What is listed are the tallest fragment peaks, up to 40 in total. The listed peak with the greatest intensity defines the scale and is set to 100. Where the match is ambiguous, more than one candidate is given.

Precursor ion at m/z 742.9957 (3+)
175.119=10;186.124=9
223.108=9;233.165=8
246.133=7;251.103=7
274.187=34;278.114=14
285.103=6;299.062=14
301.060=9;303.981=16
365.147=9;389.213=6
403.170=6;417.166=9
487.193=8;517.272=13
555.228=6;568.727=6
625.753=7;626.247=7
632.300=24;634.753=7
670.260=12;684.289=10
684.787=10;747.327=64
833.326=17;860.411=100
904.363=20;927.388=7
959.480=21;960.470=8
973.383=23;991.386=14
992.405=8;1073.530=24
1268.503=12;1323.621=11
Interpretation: M[+15.9949]HGVDNYASYNVLDDQDVR [0.99]
PTMs: oxidation on M1 | Elemental formula: C93H139N27O35S | Calculated mass: 2225.9648 Da | Backbone bonds with an ion: 14 of 18 | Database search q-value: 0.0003 | Taxon: Danio rerio | Order not shown by the fragments: M1-H2, G3-N6
Annotated peaks:
- 175.119: y1
- 274.187: y2
- 389.213: y3
- 517.272: y4
- 632.300: y5
- 747.327: y6
- 860.411: y7
- 959.480: y8
- 1073.530: y9
- 1323.621: y11
- 285.103: b2
- 670.260: b6
- 833.326: b7
- 417.166: b7++
- 904.363: b8
- 991.386: b9
- 1268.503: b11
- 634.753: b11++
- 684.289: b12++
- 973.383: b9-H2O
- 487.193: b9-H2O++
- 568.727: b10-H2O++
- 625.753: b11-H2O++
- 626.247: b11-NH3++
- 223.108: internal SY-CO
- 251.103: internal SY
- 278.114: internal NY
- 365.147: internal SYN
- 684.787: b12++ M+1

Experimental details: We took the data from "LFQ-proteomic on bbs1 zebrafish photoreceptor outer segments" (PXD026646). Sampled organism(s): Danio rerio. Sample conditions: material: photoreceptor outer segments (retina); genotype: wild type sibling; time: adult, 5 months; extract: sucrose gradient enriched outer segments. The protease here was trypsin. For these measurements the instrument was Q Exactive HF and fragmentation was done by HCD.